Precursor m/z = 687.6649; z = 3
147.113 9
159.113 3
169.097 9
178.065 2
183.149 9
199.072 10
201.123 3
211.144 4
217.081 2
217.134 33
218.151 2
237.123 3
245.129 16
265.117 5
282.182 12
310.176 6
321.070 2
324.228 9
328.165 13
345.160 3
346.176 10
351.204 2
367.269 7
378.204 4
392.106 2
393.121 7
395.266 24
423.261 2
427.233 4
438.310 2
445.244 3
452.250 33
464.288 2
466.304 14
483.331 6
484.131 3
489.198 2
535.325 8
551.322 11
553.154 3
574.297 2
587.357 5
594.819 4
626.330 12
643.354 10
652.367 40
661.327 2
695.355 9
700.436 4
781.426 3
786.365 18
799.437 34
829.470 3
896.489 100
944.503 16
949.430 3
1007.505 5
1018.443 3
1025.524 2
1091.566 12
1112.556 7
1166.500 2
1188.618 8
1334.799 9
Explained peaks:
| m/z | ion |
|---|---|
| 147.113 | y(1)+ +K |
| 218.151 | y(2)+ +A |
| 452.250 | y(4)+ +FS |
| 551.322 | y(5)+ +V |
| 652.367 | y(6)+ +T |
| 799.437 | y(7)+ +F |
| 896.489 | y(8)+ +P |
| 1025.524 | y(9)+ +E |
| 1112.556 | y(10)+ +S |
| 169.097 | b(2)+ +AP |
| 282.182 | b(3)+ +I |
| 395.266 | b(4)+ +L |
| 466.304 | b(5)+ +A |
| 626.330 | b(6)+ +C[+57.0215] |
| 786.365 | b(7)+ +C[+57.0215] |
| 949.430 | b(8)+ +Y |
| 201.123 | y(2)-NH3+ |
| 781.426 | y(7)-H2O+ |
| 1018.443 | b(9)-H2O+ |
| 367.269 | a(4)+ |
| 438.310 | a(5)+ |
| 183.149 | internal PI-CO |
| 199.072 | internal SE-H2O |
| 211.144 | internal PI |
| 217.081 | internal SE |
| 217.134 | internal PF-CO |
| 245.129 | internal PF |
| 321.070 | internal C[+57.0215]C[+57.0215] |
| 324.228 | internal PIL |
| 328.165 | internal PFT-H2O |
| 345.160 | internal LAC[+57.0215] |
| 346.176 | internal PFT |
| 392.106 | internal AC[+57.0215]C[+57.0215] |
| 445.244 | internal PFTV |
| 484.131 | internal C[+57.0215]C[+57.0215]Y |
Peptide matches:
- APILAC[+57.0215]C[+57.0215]YSEPFTVFSAK 0.99
PTMs: carbamidomethylation on C6 and carbamidomethylation on C7 | Chemical formula: C94H141N21O27S2 | Mass error: -0.9 ppm | Explained intensity: 76% | Observed mass: 2059.973 Da

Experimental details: organism=Verticillium dahliae JR2. Sample conditions: strain: JR2; material: mycelium; medium: potato dextrose medium; time: 72 h growth; extract: GFP-Trap affinity pull-down. Enzyme: trypsin. The data come from Q Exactive HF. Multiply charged fragments may be listed at their singly charged m/z, since the data were charge-deconvoluted.